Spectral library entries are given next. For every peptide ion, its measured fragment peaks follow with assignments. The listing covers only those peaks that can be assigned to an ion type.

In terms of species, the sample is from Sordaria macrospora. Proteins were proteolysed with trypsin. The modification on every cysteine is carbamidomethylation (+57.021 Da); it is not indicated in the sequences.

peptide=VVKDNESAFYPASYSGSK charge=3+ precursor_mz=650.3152
141.102 (0.05) [int. PA-28]; 169.097 (0.04) [int. PA];
171.149 (0.05) [a2]; 199.144 (0.03) [b2];
256.128 (0.04) [int. PAS]; 291.166 (0.04) [y3];
377.689 (0.02) [b7-18^2]; 378.197 (0.07) [y4];
398.694 (0.22) [y8^2]; 480.225 (0.04) [y9^2];
541.257 (0.06) [y5]; 628.293 (0.22) [y6];
685.352 (0.03) [b6]; 699.329 (0.22) [y7];
778.374 (0.07) [y8-18]; 796.385 (1.00) [y8];
843.419 (0.17) [b8]; 959.448 (0.15) [y9];
972.469 (0.04) [b9-18]; 990.489 (0.16) [b9]
ID confidence: 99%

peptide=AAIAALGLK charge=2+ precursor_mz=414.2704
84.081 (0.14) [immonium K-17]; 86.097 (1.00) [immonium L/I];
115.087 (0.31) [a2]; 129.102 (0.17) [y1-18];
130.086 (0.06) [y1-17]; 143.081 (0.20) [b2];
147.113 (0.14) [y1]; 157.134 (0.15) [int. AI-28];
185.128 (0.10) [int. AI]; 256.165 (0.13) [b3];
260.197 (0.14) [y2]; 313.186 (0.09) [int. AALG];
317.218 (0.12) [y3]; 430.302 (0.09) [y4];
501.339 (0.21) [y5]; 572.377 (0.54) [y6];
685.459 (0.13) [y7]
ID confidence: 99%

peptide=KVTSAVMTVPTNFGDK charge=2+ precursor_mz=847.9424
129.103 (0.46) [y1-18]; 147.112 (0.04) [y1];
210.160 (0.04) [b2-18]; 228.170 (0.08) [b2];
260.124 (0.05) [int. TSA]; 319.161 (0.07) [y3];
329.216 (0.05) [b3]; 359.192 (0.10) [int. VTSA];
459.295 (0.06) [a5]; 466.228 (0.10) [y4];
469.278 (0.04) [b5-18]; 487.289 (0.09) [b5];
558.361 (0.08) [a6]; 568.346 (0.05) [b6-18];
580.270 (0.06) [y5]; 586.357 (0.15) [b6];
632.268 (0.11) [int. PTNFGD]; 717.396 (0.07) [b7];
760.363 (0.04) [y7-18]; 761.356 (0.16) [y7-17];
778.373 (1.00) [y7]; 800.433 (0.04) [b8-18];
818.450 (0.08) [b8]; 877.442 (0.18) [y8];
899.501 (0.07) [b9-18]; 917.512 (0.14) [b9];
978.490 (0.23) [y9]; 1109.529 (0.36) [y10];
1208.593 (0.17) [y11]; 1209.596 (0.20) [y11 isotope];
1366.672 (0.07) [y13]; 1367.675 (0.10) [y13 isotope]
ID confidence: 99%

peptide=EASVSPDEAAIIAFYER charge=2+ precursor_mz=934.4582
159.113 (0.05) [int. SV-28]; 175.119 (0.06) [y1];
183.076 (0.05) [b2-18]; 187.108 (0.07) [int. SV];
201.087 (0.06) [b2]; 213.087 (0.04) [int. PD];
270.108 (0.23) [b3-18]; 274.139 (0.07) [int. SVS];
288.118 (0.15) [b3]; 342.127 (0.07) [int. PDE];
369.177 (0.10) [b4-18]; 413.167 (0.06) [int. PDEA];
456.209 (0.14) [b5-18]; 467.224 (0.09) [y3];
474.221 (0.04) [b5]; 484.203 (0.08) [int. PDEAA];
597.288 (0.05) [int. PDEAAI]; 614.293 (0.10) [y4];
685.330 (0.26) [y5]; 798.415 (0.26) [y6];
911.503 (0.18) [y7]; 982.536 (0.19) [y8];
1053.569 (0.15) [y9]; 1182.623 (0.11) [y10];
1297.643 (0.07) [y11]; 1298.646 (0.07) [y11 isotope];
1394.703 (0.77) [y12]; 1395.707 (1.00) [y12 isotope];
1481.748 (0.17) [y13]
ID confidence: 99%

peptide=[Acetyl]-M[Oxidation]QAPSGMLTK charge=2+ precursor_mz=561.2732
84.045 (0.23) [immonium Q-17]; 84.081 (0.17) [immonium K-17];
86.097 (0.74) [immonium L/I]; 101.071 (0.52) [immonium Q];
129.102 (0.26) [y1-18]; 147.113 (0.20) [y1];
190.053 (1.00) [b1]; 248.161 (0.15) [y2];
318.111 (0.45) [b2]; 361.244 (0.16) [y3];
373.153 (0.17) [int. PSGM]; 389.147 (0.15) [b3];
486.238 (0.13) [int. PSGML]; 733.390 (0.94) [y7];
804.432 (0.19) [y8]; 914.465 (0.18) [y9-18];
915.454 (0.23) [y9-17]
ID confidence: 99%